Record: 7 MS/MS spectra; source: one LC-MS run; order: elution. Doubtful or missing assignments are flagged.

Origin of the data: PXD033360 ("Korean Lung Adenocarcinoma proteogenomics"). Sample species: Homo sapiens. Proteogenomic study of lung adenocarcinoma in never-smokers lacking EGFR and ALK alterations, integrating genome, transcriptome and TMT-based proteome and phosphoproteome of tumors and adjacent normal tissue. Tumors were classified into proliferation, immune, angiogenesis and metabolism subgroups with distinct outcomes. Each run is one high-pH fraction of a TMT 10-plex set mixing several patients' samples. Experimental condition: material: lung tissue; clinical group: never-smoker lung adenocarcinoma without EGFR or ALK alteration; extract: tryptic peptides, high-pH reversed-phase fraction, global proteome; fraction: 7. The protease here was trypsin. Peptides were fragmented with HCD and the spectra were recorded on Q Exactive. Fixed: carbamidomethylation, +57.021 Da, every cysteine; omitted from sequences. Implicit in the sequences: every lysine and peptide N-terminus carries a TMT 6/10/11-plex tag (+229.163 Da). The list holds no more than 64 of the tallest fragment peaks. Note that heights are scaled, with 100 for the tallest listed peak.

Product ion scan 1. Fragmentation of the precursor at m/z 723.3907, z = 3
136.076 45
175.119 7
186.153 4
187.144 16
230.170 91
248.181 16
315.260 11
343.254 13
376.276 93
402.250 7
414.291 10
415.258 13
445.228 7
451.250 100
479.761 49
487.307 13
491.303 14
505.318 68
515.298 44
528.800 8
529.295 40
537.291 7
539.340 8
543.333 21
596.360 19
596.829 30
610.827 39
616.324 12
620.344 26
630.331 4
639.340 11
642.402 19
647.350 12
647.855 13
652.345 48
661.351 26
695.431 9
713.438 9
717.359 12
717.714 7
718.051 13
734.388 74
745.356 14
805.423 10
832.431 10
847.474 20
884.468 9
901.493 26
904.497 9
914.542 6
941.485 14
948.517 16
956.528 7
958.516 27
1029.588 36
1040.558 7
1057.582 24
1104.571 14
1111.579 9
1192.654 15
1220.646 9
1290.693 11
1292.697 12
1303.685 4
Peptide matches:
- LRTEGDGVYTLNN[+0.9840]EK, very high
Precursor mass error: -1.1 ppm
Matched intensity: 73%
Order not fixed by the main ion series: R2-D6
Fragment ions:
136.076  imm Y
230.170  tag ion
315.260  a1
343.254  b1
376.276  y1
451.250  b6++
479.761  b7++
487.307  y2-H2O
505.318  y2
529.295  b8++
596.829  y8-H2O++
610.827  b9++
620.344  y3
652.345  b10-H2O++
661.351  b10++
717.359  y4-NH3
717.714  prec-NH3+++
718.051  prec-NH3+++ isotope
734.388  y4
832.431  b13++
847.474  y5
884.468  b6-NH3
901.493  b6
941.485  b7-NH3
948.517  y6
958.516  b7
1029.588  a8
1040.558  b8-NH3
1057.582  b8
1111.579  y7
1192.654  a9
1220.646  b9
1303.685  b10-H2O

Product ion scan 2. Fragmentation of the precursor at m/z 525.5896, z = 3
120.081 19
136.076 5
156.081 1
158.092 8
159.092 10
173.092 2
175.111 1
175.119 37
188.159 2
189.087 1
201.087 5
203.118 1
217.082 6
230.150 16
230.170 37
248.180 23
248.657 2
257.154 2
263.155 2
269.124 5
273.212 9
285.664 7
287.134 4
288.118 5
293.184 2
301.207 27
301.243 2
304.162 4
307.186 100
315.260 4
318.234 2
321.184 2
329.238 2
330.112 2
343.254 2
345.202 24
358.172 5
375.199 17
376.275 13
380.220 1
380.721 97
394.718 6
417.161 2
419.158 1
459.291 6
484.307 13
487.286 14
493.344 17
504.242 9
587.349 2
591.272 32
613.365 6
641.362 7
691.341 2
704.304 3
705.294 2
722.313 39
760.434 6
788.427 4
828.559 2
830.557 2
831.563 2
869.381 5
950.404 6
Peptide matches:
- AWM[+15.9949]AFMSEAER picked at isotope +1, high
Matched intensity: 43%
Order not fixed by the main ion series: M3-A4
Fragment ions:
120.081  imm F
158.092  y1-NH3
159.092  imm W
175.119  y1
230.170  tag ion
273.212  a1
287.134  y2-NH3
288.118  SEA internal
301.207  b1
304.162  y2
358.172  y3-NH3
375.199  y3
417.161  SEAE internal
419.158  MSEA internal
459.291  a2
487.286  b2
504.242  y4
591.272  y5
641.362  b4-CH4SO
704.304  y6-H2O
705.294  y6-NH3
722.313  y6
788.427  b5-CH4SO
869.381  y7

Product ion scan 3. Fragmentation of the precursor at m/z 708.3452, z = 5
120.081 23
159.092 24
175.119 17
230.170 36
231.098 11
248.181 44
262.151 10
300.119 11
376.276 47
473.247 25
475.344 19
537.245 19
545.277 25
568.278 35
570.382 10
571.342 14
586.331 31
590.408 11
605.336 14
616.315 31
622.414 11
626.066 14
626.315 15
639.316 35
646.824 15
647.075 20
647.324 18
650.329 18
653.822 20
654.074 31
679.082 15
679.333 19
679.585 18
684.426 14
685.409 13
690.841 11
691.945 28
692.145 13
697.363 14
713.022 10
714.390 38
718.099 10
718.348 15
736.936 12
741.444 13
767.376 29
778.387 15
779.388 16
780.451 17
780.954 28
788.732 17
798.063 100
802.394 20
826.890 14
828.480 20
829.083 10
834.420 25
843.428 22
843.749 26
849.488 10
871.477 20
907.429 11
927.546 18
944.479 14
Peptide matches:
- DAEAWFTSRTEELNREVAGHTEQLQM[+15.9949]SR picked at isotope +1, high
- DAEAWFTSRTEELN[+0.9840]REVAGHTEQLQM[+15.9949]SR, very low
Matched intensity: 43%
Order not fixed by the main ion series: D1-E3, F6-R9, T10-E12, L13-R15, E16-G19, Q25-M26
Fragment ions for the first candidate:
120.081  imm F
159.092  imm W
175.119  y1
230.170  tag ion
262.151  y2
473.247  y4-CH4SO
537.245  y4
545.277  b3
586.331  y5-CH4SO
616.315  b4
647.324  b9++
650.329  y5
679.333  b15+++
714.390  y6-CH4SO
778.387  y6
779.388  y6 isotope
798.063  b19+++
802.394  b5
826.890  b12++
843.428  y7-CH4SO
843.749  b20+++
907.429  y7
944.479  y8-CH4SO

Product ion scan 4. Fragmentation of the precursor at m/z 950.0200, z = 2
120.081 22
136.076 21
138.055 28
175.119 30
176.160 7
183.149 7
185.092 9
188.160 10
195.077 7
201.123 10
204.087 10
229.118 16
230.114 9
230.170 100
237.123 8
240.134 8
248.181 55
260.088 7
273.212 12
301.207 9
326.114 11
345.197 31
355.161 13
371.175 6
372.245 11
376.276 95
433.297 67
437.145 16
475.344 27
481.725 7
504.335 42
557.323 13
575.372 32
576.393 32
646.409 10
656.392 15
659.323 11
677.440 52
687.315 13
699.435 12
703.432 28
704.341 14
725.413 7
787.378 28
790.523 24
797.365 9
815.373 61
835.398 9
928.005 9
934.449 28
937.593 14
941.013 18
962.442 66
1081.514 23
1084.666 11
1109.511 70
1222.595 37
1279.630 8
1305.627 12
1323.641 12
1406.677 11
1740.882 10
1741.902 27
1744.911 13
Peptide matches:
- DTNGSQ[-17.0265]FFITTVK, low
- DTN[-17.0265]GSQFFITTVK, very low
Fragment ions for the first candidate:
120.081  imm F
201.123  TV internal
230.170  tag ion
345.197  b1
376.276  y1
475.344  y2
576.393  y3
677.440  y4
687.315  b5-NH3
704.341  b5
787.378  a6
790.523  y5
797.365  b6-H2O
815.373  b6
934.449  a7
937.593  y6
941.013  prec-H2O++
962.442  b7
1081.514  a8
1084.666  y7
1109.511  b8
1222.595  b9
1305.627  b10-H2O
1323.641  b10
1406.677  b11-H2O

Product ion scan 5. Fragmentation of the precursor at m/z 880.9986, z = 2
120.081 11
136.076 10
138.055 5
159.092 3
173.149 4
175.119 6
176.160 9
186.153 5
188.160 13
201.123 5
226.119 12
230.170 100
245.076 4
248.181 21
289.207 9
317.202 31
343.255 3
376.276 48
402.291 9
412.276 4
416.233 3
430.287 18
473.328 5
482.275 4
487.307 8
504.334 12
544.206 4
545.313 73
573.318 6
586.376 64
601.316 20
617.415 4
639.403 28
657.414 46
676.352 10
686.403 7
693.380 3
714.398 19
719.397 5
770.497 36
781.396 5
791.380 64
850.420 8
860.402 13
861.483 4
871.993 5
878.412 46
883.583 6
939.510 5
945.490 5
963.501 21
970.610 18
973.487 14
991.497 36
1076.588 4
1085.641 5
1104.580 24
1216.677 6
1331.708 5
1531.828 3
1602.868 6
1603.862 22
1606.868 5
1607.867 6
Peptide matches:
- SLDMDSIIAE[-18.0106]VK, high
Precursor mass error: +1.7 ppm
Matched intensity: 74%
Order not fixed by the main ion series: E10-V11
Fragment ions:
201.123  SI internal
230.170  tag ion
289.207  a1
317.202  b1
376.276  y1
402.291  a2
412.276  b2-H2O
430.287  b2
545.313  b3
586.376  y3
639.403  y4-H2O
657.414  y4
676.352  b4
770.497  y5
791.380  b5
850.420  a6
860.402  b6-H2O
871.993  prec-H2O++
878.412  b6
883.583  y6
963.501  a7
970.610  y7
973.487  b7-H2O
991.497  b7
1076.588  a8
1085.641  y8
1104.580  b8
1216.677  y9
1331.708  y10

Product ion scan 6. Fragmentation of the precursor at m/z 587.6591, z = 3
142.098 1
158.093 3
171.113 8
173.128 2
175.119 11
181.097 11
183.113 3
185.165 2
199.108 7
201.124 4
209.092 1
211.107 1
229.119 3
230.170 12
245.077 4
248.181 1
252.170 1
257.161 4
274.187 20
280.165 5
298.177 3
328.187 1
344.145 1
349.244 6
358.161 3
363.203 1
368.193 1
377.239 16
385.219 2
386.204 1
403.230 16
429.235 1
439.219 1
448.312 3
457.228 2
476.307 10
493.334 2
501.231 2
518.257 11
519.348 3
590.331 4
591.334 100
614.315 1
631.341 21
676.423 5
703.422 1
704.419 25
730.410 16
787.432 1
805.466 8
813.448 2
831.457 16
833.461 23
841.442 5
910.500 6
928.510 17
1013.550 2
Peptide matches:
- FVDLEPTVIDEVR, very high
Precursor mass error: -0.2 ppm
Matched intensity: 94%
Order not fixed by the main ion series: none
Fragment ions:
158.093  y1-NH3
171.113  PT-CO internal
173.128  TV-CO internal
175.119  y1
181.097  PT-H2O internal
183.113  TV-H2O internal
199.108  PT internal
201.124  TV internal
229.119  DL internal
230.170  tag ion
245.077  DE internal
257.161  y2-NH3
274.187  y2
280.165  PTV-H2O internal
298.177  PTV internal
328.187  VDL internal
344.145  DEV internal
349.244  a1
358.161  DLE internal
377.239  b1
385.219  y3-H2O
386.204  y3-NH3
403.230  y3
429.235  TVID internal
448.312  a2
457.228  VDLE internal
476.307  b2
501.231  y4-NH3
518.257  y4
591.334  b3
614.315  y5-NH3
631.341  y5
676.423  a4
704.419  b4
730.410  y6
805.466  a5
813.448  y7-H2O
831.457  y7
833.461  b5
910.500  y8-H2O
928.510  y8
1013.550  b7-H2O

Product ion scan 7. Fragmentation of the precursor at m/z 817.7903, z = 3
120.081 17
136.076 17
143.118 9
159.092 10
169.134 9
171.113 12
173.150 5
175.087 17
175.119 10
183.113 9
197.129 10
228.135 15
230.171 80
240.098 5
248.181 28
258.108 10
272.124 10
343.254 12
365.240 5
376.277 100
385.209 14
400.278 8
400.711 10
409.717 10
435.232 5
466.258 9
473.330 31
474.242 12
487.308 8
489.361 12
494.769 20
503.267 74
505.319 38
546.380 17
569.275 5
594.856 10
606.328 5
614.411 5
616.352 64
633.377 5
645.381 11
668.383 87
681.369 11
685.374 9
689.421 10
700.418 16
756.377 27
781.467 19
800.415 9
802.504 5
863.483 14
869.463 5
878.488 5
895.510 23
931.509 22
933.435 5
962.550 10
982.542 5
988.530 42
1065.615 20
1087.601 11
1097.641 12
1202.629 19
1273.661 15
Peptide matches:
- GTDLW[+15.9949]LGVDALGLNIYEK, moderate
Fragment ions:
136.076  imm Y
143.118  LG-CO internal
159.092  imm W
171.113  LG internal
228.135  LN internal
230.171  tag ion
272.124  GVD internal
376.277  y1
385.209  LGVD internal
487.308  y2-H2O
503.267  b3
505.319  y2
616.352  b4
668.383  y3
781.467  y4
800.415  b5-H2O
878.488  y5-NH3
895.510  y5
931.509  b6
988.530  b7
1065.615  y7
1087.601  b8
1202.629  b9
1273.661  b10